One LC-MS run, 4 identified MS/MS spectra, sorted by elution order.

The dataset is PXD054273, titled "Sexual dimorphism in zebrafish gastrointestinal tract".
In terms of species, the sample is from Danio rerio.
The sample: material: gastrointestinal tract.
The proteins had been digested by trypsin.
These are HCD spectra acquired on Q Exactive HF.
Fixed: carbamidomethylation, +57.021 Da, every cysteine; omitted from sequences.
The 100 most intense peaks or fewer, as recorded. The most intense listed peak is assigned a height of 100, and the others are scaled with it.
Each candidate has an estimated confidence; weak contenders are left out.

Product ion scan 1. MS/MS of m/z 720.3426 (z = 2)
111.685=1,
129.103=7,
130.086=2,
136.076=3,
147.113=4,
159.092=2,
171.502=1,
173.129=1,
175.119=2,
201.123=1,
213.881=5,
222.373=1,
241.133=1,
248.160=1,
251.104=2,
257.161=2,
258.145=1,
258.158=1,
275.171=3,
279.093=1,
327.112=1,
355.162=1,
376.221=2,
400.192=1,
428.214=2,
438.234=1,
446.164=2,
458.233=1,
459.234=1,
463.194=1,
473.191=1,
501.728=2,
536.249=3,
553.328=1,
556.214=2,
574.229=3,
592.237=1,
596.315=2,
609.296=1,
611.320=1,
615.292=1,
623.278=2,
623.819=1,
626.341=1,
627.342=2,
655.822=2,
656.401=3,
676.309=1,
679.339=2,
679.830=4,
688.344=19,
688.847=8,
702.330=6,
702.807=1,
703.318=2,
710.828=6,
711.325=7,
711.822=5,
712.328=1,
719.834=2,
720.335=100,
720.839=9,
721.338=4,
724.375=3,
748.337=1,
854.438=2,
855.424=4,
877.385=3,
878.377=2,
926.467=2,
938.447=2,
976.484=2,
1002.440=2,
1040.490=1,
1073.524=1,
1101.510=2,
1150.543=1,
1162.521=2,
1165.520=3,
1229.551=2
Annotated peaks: {"147.113": "y1", "275.171": "y2", "438.234": "y3", "1040.490": "y8", "655.822": "y10^2", "400.192": "b3", "596.315": "b5", "724.375": "b6", "855.424": "b7", "428.214": "b7^2", "1002.440": "b8", "501.728": "b8^2", "1165.520": "b9", "129.103": "y1-H2O", "130.086": "y1-NH3", "257.161": "y2-H2O", "258.145": "y2-NH3", "623.819": "y10-CH4SO^2", "938.447": "b8-CH4SO", "1101.510": "b9-CH4SO", "688.344": "precursor-CH4SO^2", "711.325": "precursor-H2O^2", "136.076": "imm. Y", "688.847": "precursor-CH4SO^2 M+1", "711.822": "precursor-H2O^2 M+1", "712.328": "precursor-H2O^2 M+2"}
Proposed peptides:
1. ENRPVQMM[Oxidation]YQK (fairly confident)
2. ENRPVQM[Oxidation]MYQK (doubtful)
PTMs: oxidation on M8; Observed mass: 1438.671 Da

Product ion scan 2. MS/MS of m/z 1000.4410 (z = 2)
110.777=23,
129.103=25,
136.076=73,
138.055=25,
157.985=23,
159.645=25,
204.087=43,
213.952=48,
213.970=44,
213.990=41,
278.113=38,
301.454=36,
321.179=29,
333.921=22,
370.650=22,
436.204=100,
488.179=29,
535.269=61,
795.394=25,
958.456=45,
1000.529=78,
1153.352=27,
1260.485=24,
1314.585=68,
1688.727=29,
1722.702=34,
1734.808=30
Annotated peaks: {"321.179": "y3", "436.204": "y4", "535.269": "y5", "795.394": "y7", "958.456": "y8", "1314.585": "y11", "278.113": "b2", "129.103": "y1-H2O", "136.076": "imm. Y"}
Proposed peptides:
1. YNSGTYNNQYM[Oxidation]IVDSSK (fairly confident)
PTMs: oxidation on M11; Observed mass: 1998.867 Da

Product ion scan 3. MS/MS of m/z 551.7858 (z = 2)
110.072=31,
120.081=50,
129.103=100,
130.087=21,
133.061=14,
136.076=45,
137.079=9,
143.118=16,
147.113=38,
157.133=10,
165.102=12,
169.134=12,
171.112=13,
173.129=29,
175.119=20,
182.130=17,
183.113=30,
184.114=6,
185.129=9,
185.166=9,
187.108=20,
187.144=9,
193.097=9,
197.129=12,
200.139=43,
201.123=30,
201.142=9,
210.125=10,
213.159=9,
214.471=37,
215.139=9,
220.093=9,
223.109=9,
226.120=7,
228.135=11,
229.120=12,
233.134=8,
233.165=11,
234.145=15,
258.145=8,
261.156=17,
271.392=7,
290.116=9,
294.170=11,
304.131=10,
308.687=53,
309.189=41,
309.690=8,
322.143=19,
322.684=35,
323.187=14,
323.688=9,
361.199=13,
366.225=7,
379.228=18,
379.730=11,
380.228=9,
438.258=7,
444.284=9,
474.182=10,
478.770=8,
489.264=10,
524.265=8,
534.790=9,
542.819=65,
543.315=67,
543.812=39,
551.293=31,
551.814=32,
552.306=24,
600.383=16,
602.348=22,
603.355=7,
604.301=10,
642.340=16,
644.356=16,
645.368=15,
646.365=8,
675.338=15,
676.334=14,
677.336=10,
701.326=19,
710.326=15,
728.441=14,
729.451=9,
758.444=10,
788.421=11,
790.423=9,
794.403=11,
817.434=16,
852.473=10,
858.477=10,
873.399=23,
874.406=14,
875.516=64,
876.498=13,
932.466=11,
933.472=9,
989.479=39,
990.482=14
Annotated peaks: {"175.119": "y1", "361.199": "y2", "489.264": "y3", "602.348": "y4", "817.434": "y6", "932.466": "y7", "989.479": "y8", "171.112": "b2", "143.118": "a2", "258.145": "a3", "603.355": "y4 M+1", "933.472": "y7 M+1", "990.482": "y8 M+1"}
Proposed peptides:
1. IGDSQIQWR (fairly confident)
PTMs: none; Observed mass: 1101.557 Da

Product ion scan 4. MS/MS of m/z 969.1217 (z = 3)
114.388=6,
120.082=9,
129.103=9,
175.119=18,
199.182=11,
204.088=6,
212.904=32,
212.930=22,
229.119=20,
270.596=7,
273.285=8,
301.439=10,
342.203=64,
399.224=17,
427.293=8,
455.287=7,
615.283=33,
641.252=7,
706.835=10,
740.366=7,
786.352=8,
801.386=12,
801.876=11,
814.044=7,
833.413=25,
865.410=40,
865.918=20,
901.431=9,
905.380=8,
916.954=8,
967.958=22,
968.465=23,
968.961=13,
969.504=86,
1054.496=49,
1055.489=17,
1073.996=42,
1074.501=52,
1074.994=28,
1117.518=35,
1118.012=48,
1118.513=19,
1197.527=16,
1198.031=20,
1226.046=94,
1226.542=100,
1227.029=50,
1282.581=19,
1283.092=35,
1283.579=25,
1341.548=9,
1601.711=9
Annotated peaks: {"175.119": "y1", "615.283": "y5", "1054.496": "y9", "1073.996": "y19^2", "1117.518": "y20^2", "1197.527": "y21^2", "1226.046": "y22^2", "1282.581": "y23^2", "229.119": "b2", "342.203": "b3", "455.287": "b4", "427.293": "a4", "399.224": "int DILG", "1074.501": "y19^2 M+1", "1074.994": "y19^2 M+2", "1118.012": "y20^2 M+1", "1118.513": "y20^2 M+2", "1198.031": "y21^2 M+1", "1226.542": "y22^2 M+1", "1283.092": "y23^2 M+1"}
Proposed peptides:
1. LDILGCSPDYAVTCSAKPNLDHSTDR (fairly confident)
PTMs: only the fixed ones; Observed mass: 2904.343 Da